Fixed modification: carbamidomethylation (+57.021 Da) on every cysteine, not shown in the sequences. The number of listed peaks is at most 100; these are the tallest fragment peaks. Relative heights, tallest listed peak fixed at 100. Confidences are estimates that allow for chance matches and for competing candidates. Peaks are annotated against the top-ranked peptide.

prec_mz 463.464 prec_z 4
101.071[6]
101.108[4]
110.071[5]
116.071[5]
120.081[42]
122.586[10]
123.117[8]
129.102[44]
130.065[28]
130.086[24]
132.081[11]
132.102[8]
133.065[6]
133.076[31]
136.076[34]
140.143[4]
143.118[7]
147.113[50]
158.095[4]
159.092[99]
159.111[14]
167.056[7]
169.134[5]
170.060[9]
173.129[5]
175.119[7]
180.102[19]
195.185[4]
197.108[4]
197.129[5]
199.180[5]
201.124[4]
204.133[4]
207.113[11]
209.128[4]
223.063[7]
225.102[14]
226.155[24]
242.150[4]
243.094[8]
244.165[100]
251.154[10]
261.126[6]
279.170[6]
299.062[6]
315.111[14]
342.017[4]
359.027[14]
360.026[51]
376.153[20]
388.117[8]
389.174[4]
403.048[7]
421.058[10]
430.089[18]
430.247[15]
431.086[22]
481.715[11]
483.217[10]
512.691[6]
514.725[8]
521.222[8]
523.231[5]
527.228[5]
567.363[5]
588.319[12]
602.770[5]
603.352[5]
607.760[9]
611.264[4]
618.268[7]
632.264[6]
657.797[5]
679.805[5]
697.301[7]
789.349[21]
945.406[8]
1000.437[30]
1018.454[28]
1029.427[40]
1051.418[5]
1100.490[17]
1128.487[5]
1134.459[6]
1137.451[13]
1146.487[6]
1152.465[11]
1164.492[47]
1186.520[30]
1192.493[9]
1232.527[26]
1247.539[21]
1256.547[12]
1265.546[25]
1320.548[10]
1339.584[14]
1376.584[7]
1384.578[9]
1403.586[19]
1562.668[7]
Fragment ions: y1+ +K (147.11), y2+ +P (244.17), y2++ (122.59), y3+ +W (430.25), y5+ +GT (588.32), y9+ (1152.47), y10+ +L (1265.55), b2+ +LM(ox) (261.13), b3+ +D (376.15), b8+ (1029.43), b9+ +Y (1192.49), b11+ +AG (1320.55), y1-H2O+ (129.10), y1-NH3+ (130.09), y2-H2O+ (226.16), y3-NH3++ (207.11), y9-H2O+ (1134.46), y10-H2O+ (1247.54), b2-CH4SO+ (197.13), b9-CH4SO+ (1128.49), b11-CH4SO+ (1256.55), b12-H2O+ (1403.59), a9+ (1164.49), Imm-K (101.11), Imm-Y (136.08), Imm-W (159.09)
Top candidate: LM(ox)DPLLYEYAGTWPK with a calcium ion in place of two protons (+37.947 Da) (unlocalised) 90%
Observed mass: 1849.827 Da

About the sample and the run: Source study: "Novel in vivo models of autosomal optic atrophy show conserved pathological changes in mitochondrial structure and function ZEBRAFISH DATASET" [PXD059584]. Organism(s): Danio rerio. Experimental condition: material: larval heads. Proteins were subjected to digestion with trypsin. Instrument | Q Exactive. Note that fragments of known charge are reported as if singly charged.